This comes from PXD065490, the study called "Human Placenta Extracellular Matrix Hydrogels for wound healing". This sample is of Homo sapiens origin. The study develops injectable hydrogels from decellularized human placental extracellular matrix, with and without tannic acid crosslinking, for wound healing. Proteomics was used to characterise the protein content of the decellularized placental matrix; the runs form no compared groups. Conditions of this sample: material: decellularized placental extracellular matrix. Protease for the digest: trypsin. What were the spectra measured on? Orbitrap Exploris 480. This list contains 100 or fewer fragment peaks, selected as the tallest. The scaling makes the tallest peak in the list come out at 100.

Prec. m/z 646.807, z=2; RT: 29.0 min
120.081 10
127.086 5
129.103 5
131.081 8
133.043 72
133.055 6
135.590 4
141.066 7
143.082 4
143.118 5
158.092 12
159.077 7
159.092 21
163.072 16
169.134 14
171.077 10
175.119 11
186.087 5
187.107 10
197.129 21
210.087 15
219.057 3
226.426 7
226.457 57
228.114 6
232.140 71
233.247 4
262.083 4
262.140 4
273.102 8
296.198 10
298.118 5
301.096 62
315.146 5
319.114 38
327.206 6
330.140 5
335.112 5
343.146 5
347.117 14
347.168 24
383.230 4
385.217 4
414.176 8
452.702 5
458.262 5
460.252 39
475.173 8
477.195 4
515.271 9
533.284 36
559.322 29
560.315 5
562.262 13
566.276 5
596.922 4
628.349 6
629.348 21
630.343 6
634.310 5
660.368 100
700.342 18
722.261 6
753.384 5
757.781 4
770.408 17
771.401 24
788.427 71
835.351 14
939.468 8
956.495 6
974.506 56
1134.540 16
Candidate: GTC[Carbamidomethyl]WQTVIDGR (99%)
Modifications: carbamidomethylation on C3; Elemental formula: C54H85N17O18S; Calculated mass: 1291.5979 Da; Share of listed intensity explained: 57%; Backbone bonds with an ion: 9 of 10; From protein: Fibrillin-1 (FBN1, P35555); Organism: Homo sapiens; Order not shown by the fragments: G1-T2
Interpreted peaks: 131.08 -> a2; 133.04 -> immonium C(cam); 141.07 -> b2-18; 158.09 -> y1-17; 159.08 -> b2; 159.09 -> immonium W; 175.12 -> y1; 232.14 -> y2; 301.10 -> b3-18; 315.15 -> internal-WQ; 330.14 -> y3-17; 347.12 -> internal-C[Carbamidomethyl]W; 347.17 -> y3; 460.25 -> y4; 475.17 -> internal-C[Carbamidomethyl]WQ; 559.32 -> y5; 660.37 -> y6; 771.40 -> y7-17; 788.43 -> y7; 956.50 -> y8-18; 974.51 -> y8; 1134.54 -> y9